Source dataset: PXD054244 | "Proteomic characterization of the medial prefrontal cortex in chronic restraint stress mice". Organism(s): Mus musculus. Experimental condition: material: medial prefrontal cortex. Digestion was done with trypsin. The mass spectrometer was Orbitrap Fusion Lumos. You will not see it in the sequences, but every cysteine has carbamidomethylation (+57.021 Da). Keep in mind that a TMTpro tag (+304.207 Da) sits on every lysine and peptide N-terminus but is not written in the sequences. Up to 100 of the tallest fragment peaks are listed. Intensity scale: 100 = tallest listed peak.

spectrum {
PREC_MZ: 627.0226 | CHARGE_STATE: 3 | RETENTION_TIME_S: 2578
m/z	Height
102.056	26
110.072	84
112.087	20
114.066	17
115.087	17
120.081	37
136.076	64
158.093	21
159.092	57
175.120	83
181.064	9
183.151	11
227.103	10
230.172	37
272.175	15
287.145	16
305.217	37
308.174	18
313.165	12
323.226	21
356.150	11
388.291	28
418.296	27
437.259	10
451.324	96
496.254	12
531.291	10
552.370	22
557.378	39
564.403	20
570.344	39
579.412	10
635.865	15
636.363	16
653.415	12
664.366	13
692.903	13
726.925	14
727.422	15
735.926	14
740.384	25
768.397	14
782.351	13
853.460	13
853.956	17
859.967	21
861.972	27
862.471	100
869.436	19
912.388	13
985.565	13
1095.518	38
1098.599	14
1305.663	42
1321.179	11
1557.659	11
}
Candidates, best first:
1) IRPLPEEMLSYAR, probability 0.99
PTMs: only the fixed ones
Molecular formula: C78[13C]7H140N20[15N]2O23S
Explained intensity: 39%
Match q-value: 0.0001
Organism: Mus musculus
Precursor neutral mass: 1878.046 Da
Order taken from the database: P3-L4, P5-E7, Y11-A12
Peak annotations: [(175.120, "y1"), (136.076, "immonium Y"), (1305.663, "y11"), (557.378, "b2-17"), (570.344, "b7^2+"), (1095.518, "y9"), (305.217, "cleaved tag"), (418.296, "b1"), (102.056, "immonium E"), (740.384, "y6"), (158.093, "y1-17"), (112.087, "immonium R-17"), (636.363, "b8^2+ isotope"), (727.422, "b10-18^2+ isotope"), (635.865, "b8^2+"), (726.925, "b10-18^2+"), (735.926, "b10^2+"), (496.254, "y4"), (356.150, "internal PEE")]